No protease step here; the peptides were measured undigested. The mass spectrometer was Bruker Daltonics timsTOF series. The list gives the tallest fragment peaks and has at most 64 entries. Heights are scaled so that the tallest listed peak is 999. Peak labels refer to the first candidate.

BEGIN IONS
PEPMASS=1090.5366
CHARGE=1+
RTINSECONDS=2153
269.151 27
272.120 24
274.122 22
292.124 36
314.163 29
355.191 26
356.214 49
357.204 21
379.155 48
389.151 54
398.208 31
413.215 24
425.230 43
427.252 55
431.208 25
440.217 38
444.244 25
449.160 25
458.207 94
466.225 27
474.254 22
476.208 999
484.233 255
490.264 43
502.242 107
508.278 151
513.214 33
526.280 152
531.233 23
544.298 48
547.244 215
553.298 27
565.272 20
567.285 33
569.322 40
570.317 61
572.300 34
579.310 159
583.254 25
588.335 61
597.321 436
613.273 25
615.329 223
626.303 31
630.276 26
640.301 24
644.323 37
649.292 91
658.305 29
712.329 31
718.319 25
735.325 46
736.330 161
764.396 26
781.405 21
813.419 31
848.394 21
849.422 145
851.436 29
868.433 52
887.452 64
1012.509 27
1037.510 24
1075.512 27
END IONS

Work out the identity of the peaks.
  272.120 internal PSS
  292.124 y2
  356.214 b3
  379.155 y3
  476.208 y4
  526.280 b5-H2O
  544.298 b5
  547.244 y5
  597.321 b6-H2O
  615.329 b6
  630.276 y6-H2O
  735.325 y7
  781.405 b8-H2O
  848.394 y8
  868.433 b9-H2O

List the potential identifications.
EIISTAPSSW 99%